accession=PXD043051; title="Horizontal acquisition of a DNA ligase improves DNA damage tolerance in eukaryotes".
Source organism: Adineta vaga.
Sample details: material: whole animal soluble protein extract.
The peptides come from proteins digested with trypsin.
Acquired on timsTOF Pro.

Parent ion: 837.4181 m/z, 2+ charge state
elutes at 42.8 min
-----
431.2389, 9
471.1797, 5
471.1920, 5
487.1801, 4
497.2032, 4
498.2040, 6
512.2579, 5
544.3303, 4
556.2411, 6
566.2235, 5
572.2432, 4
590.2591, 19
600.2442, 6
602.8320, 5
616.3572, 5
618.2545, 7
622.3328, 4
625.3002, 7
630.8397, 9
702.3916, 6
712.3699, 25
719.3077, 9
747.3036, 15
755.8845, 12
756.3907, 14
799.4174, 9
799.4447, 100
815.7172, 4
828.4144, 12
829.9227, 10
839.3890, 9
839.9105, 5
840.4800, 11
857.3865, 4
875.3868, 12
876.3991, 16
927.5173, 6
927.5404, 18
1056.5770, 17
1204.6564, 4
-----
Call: YSYGFEKPSAIQQR
Match probability: 0.99
Modifications: none | Chemical formula: C76H112N20O23 | Monoisotopic mass: 1672.8209 Da | Precursor error: +0.4 ppm | Share of listed intensity explained: 72% | Backbone bonds with an ion: 10 of 13 | Peptide ends: one end was not made by the enzyme
Identified fragments:
- 431.2389: y3
- 471.1920: b4
- 497.2032: internal YGFE
- 544.3303: y4
- 590.2591: a5
- 600.2442: b5-H2O
- 618.2545: b5
- 622.3328: y11-NH3++
- 630.8397: y11++
- 702.3916: y6
- 712.3699: y12++
- 719.3077: a6
- 747.3036: b6
- 755.8845: y13++
- 756.3907: y13++ iso1
- 799.4447: y7
- 828.4144: precursor-H2O++
- 857.3865: b7-H2O
- 875.3868: b7
- 927.5404: y8
- 1056.5770: y9